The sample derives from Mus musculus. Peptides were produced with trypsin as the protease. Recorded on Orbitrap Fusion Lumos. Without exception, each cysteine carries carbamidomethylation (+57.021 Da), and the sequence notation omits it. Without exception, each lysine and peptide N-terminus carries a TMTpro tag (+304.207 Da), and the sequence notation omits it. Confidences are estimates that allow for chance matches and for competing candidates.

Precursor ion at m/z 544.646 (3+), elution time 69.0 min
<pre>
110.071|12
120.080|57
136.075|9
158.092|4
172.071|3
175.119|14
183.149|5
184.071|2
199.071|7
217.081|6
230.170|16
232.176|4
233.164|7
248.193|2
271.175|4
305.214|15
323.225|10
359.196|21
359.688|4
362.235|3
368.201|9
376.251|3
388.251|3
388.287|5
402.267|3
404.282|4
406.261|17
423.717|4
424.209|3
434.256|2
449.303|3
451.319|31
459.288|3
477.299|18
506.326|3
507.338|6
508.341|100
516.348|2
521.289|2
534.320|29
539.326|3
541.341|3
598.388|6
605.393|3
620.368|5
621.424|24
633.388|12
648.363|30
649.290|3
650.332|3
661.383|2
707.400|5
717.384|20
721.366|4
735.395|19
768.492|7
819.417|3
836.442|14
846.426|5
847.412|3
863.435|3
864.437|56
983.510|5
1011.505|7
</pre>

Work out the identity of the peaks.
| m/z | ion |
|---|---|
| 451.319 | y1 |
| 508.341 | y2 |
| 621.424 | y3 |
| 768.492 | y4 |
| 406.261 | b1 |
| 477.299 | b2 |
| 534.320 | b3 |
| 648.363 | b4 |
| 735.395 | b5 |
| 864.437 | b6 |
| 1011.505 | b7 |
| 459.288 | b2-18 |
| 717.384 | b5-18 |
| 846.426 | b6-18 |
| 847.412 | b6-17 |
| 449.303 | a2 |
| 506.326 | a3 |
| 620.368 | a4 |
| 707.400 | a5 |
| 836.442 | a6 |
| 983.510 | a7 |
| 172.071 | GN internal |
| 199.071 | SE-18 internal |
| 217.081 | SE internal |
| 120.080 | Imm-F |
| 305.214 | intact tag |

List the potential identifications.
1. TAGNSEFLGK | 0.99

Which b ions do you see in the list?
b1, b2, b3, b4, b5, b6 and b7.

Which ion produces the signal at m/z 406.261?
The peak at m/z 406.261 is b1: the first residue (T), charge 1+.

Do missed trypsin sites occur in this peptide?
None.

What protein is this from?
Eukaryotic translation initiation factor 4 gamma 2 (Eif4g2, Q62448), residues 32 to 41.